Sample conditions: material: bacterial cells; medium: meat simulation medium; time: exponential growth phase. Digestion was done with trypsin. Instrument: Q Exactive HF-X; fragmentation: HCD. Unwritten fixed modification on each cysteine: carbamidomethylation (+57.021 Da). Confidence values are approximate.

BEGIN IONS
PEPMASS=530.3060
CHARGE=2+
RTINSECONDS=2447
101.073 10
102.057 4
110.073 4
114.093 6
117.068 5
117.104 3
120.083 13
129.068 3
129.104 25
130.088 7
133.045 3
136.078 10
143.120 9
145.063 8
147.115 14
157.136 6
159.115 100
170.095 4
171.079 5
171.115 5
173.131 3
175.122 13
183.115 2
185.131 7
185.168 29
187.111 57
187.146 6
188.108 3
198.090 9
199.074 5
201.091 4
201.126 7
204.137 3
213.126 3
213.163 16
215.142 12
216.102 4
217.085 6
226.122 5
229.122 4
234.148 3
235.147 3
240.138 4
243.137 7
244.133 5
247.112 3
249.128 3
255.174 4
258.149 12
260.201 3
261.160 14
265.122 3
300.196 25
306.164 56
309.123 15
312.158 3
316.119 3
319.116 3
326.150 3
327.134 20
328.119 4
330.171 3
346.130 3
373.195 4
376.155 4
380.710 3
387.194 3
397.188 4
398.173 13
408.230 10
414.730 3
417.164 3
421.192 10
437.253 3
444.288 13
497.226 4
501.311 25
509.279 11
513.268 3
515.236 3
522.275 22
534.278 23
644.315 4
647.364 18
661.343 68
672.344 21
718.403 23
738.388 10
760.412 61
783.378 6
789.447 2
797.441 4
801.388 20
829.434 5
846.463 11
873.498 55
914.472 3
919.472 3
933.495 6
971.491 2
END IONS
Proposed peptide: SVIVCGPSLK, high, 99%
PTMs: only the fixed ones
Precursor error: +17.0 ppm
Backbone bonds with an ion: 7 of 9
Taxon: Brochothrix thermosphacta
Neutral mass: 1058.597 Da
Order not fixed by the main ion series: S1-V2, P7-S8
Explained peaks: 129.104 (y1-H2O), 130.088 (y1-NH3), 133.045 (imm(C(cam))), 147.115 (y1), 159.115 (a2), 187.111 (b2), 260.201 (y2), 300.196 (b3), 373.195 (internal-IVC), 380.710 (y7^2), 437.253 (y8^2), 444.288 (y4), 501.311 (y5), 644.315 (y6-NH3), 661.343 (y6), 760.412 (y7), 873.498 (y8)
Probable second peptide in the scan: SGLEYTFNK, 2+, precursor 529.77. Ions: 145.063 (b2), 258.149 (b3), 261.160 (y2), 387.194 (b4), 408.230 (y3), 509.279 (y4), 672.344 (y5), 801.388 (y6), 914.472 (y7), 971.491 (y8)